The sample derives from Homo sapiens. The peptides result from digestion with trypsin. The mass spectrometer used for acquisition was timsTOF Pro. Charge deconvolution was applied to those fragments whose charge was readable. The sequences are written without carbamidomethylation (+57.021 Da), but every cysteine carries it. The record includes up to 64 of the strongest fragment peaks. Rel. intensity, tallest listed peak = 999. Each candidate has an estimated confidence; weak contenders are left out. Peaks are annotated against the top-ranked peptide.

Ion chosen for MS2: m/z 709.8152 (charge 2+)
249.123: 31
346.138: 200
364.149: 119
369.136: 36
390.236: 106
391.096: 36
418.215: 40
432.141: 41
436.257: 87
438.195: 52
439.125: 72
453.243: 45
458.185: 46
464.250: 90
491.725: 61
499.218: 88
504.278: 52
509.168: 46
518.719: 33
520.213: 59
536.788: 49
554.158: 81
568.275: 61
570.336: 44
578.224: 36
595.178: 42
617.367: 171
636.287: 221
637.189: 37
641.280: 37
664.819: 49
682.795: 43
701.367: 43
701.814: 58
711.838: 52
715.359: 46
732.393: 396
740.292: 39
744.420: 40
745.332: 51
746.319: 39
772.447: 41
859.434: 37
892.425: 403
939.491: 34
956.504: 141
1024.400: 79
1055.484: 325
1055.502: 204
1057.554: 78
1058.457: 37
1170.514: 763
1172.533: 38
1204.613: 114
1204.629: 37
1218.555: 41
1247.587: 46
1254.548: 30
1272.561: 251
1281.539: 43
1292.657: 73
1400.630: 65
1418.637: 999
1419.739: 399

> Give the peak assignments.
b2 (249.123), b3-H2O (346.138), b3 (364.149), y3 (390.236), y7-NH3 2+ (438.195), y4 (504.278), int. DYCD (554.158), y5 (617.367), y10 2+ (636.287), y6-NH3 (715.359), y6 (732.393), y7 (892.425), y8 (1055.484), y9 (1170.514), y10-NH3 (1254.548), p (1418.637)

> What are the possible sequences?
FTDYCDLNKDK (confidence 0.99)